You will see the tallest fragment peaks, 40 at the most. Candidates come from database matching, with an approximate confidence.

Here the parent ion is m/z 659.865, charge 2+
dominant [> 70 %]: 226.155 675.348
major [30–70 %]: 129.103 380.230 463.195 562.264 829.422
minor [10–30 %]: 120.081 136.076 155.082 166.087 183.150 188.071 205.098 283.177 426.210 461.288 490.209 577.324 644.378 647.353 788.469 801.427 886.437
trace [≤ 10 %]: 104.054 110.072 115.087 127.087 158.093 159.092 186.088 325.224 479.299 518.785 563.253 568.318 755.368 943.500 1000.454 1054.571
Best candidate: (+27.99)-RYDVIPGPKVF (60%)
Observed mass: 1317.715 Da
Explained peaks:
120.08 F immonium
127.09 internal PG-CO
136.08 Y immonium
155.08 internal PG
166.09 y1
226.16 internal PK
283.18 internal GPK
325.22 internal PKV
380.23 internal PGPK
463.20 b3
479.30 internal PGPKV
518.79 b9-H2O++
562.26 b4
568.32 b10-H2O++
577.32 b10++
644.38 y6
647.35 a5
675.35 b5
755.37 b6-NH3
801.43 a7
829.42 b7
1054.57 b9

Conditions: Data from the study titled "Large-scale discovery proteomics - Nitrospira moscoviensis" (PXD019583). The sample comes from Nitrospira moscoviensis. Sample conditions: strain: M-1; genome: NZ_CP011801.1; material: cells; medium: NOB mineral salts medium with nitrite; setting: membrane bioreactor, steady state; extract: membrane protein fraction (DDM solubilised). The peptides come from proteins digested with chymotrypsin. Instrument = Q Exactive.